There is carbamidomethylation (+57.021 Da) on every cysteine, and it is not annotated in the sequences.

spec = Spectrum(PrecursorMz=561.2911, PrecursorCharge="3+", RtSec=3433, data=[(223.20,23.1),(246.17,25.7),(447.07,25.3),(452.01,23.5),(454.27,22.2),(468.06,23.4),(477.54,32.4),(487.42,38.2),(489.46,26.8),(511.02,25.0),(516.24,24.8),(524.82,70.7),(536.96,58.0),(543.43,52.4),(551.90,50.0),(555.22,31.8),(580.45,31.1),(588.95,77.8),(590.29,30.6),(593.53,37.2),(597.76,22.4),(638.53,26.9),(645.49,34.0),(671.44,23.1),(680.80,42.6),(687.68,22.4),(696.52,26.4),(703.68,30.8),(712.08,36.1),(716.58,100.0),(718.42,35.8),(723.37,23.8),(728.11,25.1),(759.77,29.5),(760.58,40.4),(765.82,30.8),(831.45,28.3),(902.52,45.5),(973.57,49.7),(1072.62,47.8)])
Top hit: YSDMIVAAIQAEKSR
Assignment confidence: firm, 99%
Alternative assignments: none found
Molecular formula: C72H120N20O24S
Calculated mass: 1680.8505 Da
Precursor mass error: +0.6 ppm
Bonds covered: 9 of 14
Source protein: Histone H1.0 (H1-0, A0A6J0T411)
Location: 28-42
Organism: Pogona vitticeps
Observed mass: 1680.851 Da
Assigned peaks: [(223.20, "a(2)"), (452.01, "y(8)++"), (487.42, "y(9)++"), (536.96, "y(10)++"), (555.22, "p-H2O+++"), (590.29, "y(5)"), (593.53, "y(11)++"), (716.58, "y(13)++"), (718.42, "y(6)"), (759.77, "y(14)++"), (831.45, "y(7)"), (902.52, "y(8)"), (973.57, "y(9)"), (1072.62, "y(10)")]

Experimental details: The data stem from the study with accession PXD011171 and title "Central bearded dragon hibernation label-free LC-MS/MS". The sample was sourced from Pogona vitticeps. Protease for the digest: trypsin. Which instrument? Orbitrap Fusion Lumos. MS2 resolution: low (0.5 m/z tolerance).